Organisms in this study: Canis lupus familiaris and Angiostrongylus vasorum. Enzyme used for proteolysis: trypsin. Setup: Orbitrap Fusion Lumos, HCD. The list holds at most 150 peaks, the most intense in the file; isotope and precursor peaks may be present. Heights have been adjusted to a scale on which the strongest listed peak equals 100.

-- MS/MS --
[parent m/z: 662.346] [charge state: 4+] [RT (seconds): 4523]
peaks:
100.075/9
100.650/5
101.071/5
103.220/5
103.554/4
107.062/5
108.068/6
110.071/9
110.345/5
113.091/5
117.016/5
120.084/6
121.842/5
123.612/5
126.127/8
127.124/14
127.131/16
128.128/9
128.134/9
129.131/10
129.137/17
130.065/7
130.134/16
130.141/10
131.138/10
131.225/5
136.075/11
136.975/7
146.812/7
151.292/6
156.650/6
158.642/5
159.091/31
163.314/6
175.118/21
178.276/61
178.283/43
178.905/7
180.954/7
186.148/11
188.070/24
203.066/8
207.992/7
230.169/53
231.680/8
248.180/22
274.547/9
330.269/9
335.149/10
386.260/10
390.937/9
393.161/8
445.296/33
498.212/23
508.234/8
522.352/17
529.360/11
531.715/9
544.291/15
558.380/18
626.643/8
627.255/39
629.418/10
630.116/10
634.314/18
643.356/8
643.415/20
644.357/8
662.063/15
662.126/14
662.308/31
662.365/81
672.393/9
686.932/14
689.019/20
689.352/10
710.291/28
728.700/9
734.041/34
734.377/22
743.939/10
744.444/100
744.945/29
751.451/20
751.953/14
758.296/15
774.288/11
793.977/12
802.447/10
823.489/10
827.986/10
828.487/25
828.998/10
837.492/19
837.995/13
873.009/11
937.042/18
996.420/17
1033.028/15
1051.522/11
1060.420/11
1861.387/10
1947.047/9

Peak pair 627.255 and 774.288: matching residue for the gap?
The step is 147.033; methionine (M) with oxidation has residue mass 147.035 and matches it.

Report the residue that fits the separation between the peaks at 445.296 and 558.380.
Between the peaks lies a gap of 113.084, matching leucine or isoleucine (L/I), for which the residue mass is 113.084.

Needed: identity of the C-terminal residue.
Residue: arginine (R).

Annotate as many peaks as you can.
immonium Q 101.071
reporter ion 126.127
reporter ion 127.124
reporter ion 127.131
reporter ion 128.128
reporter ion 128.134
reporter ion 129.131
reporter ion 129.137
reporter ion 130.134
reporter ion 130.141
reporter ion 131.138
immonium Y 136.075
y1 175.118
tag ion 230.169
y2 335.149
b6 3+ 386.260
b2 445.296
y3 498.212
b5 2+ 522.352
b3 558.380
y4 627.255
b7 2+ 643.415
b8 2+ 686.932
y5-CH4SO 710.291
b9 2+ 744.444
b9 2+ isotope 744.945
y5 774.288
b10 2+ 793.977
b11-H2O 2+ 828.487
b11 2+ 837.492
b11 2+ isotope 837.995
b12 2+ 873.009
b13 2+ 937.042
y8-CH4SO 996.420
y8 1060.420

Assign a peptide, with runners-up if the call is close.
* SK[TMT6plex]IQK[TMT6plex]LESDVSAQM[Oxidation]EYC[Carbamidomethyl]R, 0.99

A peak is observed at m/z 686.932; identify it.
Identity of m/z 686.932: b8 2+ - the first 8 residues (SKIQKLES), charge 2+.

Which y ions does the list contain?
y1, y2, y3, y4, y5 and y8.

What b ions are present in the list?
b2, b3, b5, b6, b7, b8, b9, b10, b11, b12 and b13.

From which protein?
Fibrinogen beta chain (A0A8C0RFP0, Canis lupus), residues 211 to 228; number of other genes with the same peptide: 2.